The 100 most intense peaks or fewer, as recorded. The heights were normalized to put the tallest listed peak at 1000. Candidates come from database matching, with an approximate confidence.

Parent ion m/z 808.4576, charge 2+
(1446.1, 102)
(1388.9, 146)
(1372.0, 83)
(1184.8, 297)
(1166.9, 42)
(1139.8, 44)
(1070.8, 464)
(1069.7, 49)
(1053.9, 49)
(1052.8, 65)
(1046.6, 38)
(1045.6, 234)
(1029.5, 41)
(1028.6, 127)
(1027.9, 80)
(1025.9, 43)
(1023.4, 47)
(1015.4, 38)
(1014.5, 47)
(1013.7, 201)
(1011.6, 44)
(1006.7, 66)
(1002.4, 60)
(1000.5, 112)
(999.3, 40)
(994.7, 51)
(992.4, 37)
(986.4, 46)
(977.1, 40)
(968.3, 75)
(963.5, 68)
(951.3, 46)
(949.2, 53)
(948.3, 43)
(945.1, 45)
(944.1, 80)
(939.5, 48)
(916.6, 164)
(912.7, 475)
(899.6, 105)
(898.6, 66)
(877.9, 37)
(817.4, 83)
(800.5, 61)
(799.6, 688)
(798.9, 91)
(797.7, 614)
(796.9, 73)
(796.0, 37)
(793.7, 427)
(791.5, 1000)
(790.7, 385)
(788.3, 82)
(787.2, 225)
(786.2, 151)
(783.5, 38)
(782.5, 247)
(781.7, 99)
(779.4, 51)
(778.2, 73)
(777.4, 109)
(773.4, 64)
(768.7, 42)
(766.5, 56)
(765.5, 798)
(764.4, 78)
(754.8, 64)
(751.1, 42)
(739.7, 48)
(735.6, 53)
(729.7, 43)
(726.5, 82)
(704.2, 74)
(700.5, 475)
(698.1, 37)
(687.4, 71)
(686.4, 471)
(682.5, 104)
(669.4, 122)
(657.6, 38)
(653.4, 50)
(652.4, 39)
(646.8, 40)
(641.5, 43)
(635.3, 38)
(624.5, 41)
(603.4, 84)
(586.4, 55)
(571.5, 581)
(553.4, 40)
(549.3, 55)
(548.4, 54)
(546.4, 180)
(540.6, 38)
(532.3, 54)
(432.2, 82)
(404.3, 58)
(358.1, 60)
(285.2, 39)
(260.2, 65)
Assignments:
ion	m/z
y5	571.5
y6	700.5
y8	912.7
b7-H2O	686.4
y10	1070.8
y11	1184.8
y7-NH3	782.5
b10	1045.6
y9	1013.7
b5	546.4
b9	916.6
y13	1388.9
b10-NH3	1028.6
b9-NH3	899.6
y6-H2O	682.5
y14	1446.1
b6	603.4
b8	817.4
b4	432.2
b9-H2O	898.6
y10-H2O	1052.8
y2	260.2
a4	404.3
b6-NH3	586.4
y10-H2O M+1	1053.9
b10-NH3 M+1	1029.5
y5-H2O	553.4
b3	285.2
y7-NH3 M+1	783.5
b10 M+1	1046.6
Shortlist:
#1 [+57.0215]-LGGFNGTIVEPTILK: 75%
Observed mass: 1614.901 Da

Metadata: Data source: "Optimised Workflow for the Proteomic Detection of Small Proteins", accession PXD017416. Sample species: Bacillus subtilis subsp. subtilis str. 168. Recorded for this sample: strain: 168 trp+; material: cells; extract: Lys-C digest; method: LTQ Orbitrap Elite, CID. Peptide fragmentation: CID. Fragment m/z values are accurate only to about 0.5.